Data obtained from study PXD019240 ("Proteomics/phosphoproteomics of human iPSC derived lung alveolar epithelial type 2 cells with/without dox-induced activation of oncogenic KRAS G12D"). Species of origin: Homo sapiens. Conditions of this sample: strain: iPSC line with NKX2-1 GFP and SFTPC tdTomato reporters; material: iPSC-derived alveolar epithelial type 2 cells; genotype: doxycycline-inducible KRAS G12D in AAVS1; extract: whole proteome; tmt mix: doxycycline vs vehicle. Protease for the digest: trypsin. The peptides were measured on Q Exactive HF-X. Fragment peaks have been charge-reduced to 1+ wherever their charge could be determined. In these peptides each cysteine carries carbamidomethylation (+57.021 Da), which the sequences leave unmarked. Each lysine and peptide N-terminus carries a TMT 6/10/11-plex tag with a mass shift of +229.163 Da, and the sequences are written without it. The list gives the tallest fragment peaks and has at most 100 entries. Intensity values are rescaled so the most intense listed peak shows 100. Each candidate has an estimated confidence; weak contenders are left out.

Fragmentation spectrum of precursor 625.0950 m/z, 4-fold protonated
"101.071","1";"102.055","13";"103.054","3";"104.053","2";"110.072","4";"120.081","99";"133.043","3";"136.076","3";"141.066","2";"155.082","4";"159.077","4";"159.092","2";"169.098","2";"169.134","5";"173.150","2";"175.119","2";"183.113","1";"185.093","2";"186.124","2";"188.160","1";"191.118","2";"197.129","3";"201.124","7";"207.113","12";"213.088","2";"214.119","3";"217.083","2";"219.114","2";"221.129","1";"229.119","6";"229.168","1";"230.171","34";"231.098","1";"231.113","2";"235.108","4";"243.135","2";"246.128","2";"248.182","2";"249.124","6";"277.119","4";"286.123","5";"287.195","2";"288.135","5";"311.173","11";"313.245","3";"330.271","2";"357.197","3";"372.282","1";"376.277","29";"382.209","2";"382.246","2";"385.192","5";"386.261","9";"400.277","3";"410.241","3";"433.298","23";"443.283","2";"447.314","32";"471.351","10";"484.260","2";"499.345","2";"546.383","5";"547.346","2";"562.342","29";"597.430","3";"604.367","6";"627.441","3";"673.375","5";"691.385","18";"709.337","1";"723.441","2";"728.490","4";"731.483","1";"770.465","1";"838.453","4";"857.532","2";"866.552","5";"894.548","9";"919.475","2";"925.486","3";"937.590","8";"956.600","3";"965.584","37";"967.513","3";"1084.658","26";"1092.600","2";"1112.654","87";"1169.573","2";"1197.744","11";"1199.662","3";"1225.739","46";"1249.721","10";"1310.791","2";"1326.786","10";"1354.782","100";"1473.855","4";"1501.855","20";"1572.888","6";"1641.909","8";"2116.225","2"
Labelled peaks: {"376.277": "y1 +K", "447.314": "y2 +A", "562.342": "y3 +D", "691.385": "y4 +E", "838.453": "y5 +F", "925.486": "y6 +S", "731.483": "b3 +SKG", "894.548": "b4 +Y", "965.584": "b5 +A", "1112.654": "b6 +F", "1225.739": "b7 +I", "1354.782": "b8 +E", "1501.855": "b9 +F", "1572.888": "b10 +A", "673.375": "y4-H2O", "604.367": "b7-H2O^2", "1641.909": "b11-H2O", "866.552": "a4", "937.590": "a5", "1084.658": "a6", "1197.744": "a7", "1326.786": "a8", "1473.855": "a9", "141.066": "int(AS-H2O)", "159.077": "int(AS)", "191.118": "int(AF-CO)", "207.113": "int(YA-CO)", "219.114": "int(AF)", "235.108": "int(YA)", "243.135": "int(IE)", "249.124": "int(EF-CO)", "277.119": "int(EF)", "102.055": "immonium E", "120.081": "immonium F", "136.076": "immonium Y", "230.171": "whole tag"}
Top candidate: SKGYAFIEFASFEDAK (confident, 99%)
Mods: only the fixed ones | Monoisotopic mass: 2496.3509 Da | Error: -0.0 ppm | Matched intensity: 76% | Bond coverage: 13 of 15 | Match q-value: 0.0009 | Taxon: Homo sapiens | Neutral mass: 2496.351 Da | Order not shown by the fragments: S1-G3